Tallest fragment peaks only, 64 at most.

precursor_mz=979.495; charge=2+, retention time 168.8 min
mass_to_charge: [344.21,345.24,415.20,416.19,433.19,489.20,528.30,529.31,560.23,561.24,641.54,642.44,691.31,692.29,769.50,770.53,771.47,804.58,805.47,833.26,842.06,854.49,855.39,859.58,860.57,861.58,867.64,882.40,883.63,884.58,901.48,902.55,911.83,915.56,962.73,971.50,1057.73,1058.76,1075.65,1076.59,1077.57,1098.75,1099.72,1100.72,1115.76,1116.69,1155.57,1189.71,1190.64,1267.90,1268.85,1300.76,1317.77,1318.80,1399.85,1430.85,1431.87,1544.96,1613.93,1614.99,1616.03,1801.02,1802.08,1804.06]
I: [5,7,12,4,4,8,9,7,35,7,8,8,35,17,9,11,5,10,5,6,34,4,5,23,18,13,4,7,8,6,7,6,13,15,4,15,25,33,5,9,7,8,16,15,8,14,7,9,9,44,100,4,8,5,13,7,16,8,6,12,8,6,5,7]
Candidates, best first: {"[Acetyl]-SM[Oxidation]PDAMPLPGVGEELK[TMT6plex]": 0.80, "[Acetyl]-SMPDAM[Oxidation]PLPGVGEELK[TMT6plex]": 0.05}
The fragments leave the site open.
From protein: S-adenosylhomocysteine hydrolase-like protein 1 (AHCYL1, O43865); Position in protein: 2-17; Species: Homo sapiens
Ion assignments (top candidate): 804.58 y_5; 1057.73 y_8; 1267.90 y_10; 489.20 b_4; 560.23 b_5; 691.31 b_6; 901.48 b_8; 770.53 b_7-18; 561.24 b_5 M+1; 692.29 b_6 M+1; 771.47 b_7-18 M+1; 805.47 y_5 M+1

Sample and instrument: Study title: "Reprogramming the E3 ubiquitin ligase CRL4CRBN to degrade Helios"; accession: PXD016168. The sample derives from Homo sapiens. The sample: run type: fraction series; strain: Jurkat; material: cells; health: T-cell acute lymphoblastic leukemia cell line; time: 4 hours; tmt channels: vehicle (DMSO) x3, ALV1 1 µM, ALV2 1 µM; fraction: 17. enzyme=trypsin. MS/MS on Orbitrap Fusion Lumos, fragmentation by CID. Fragments were measured at unit resolution, so match them within 0.5 m/z.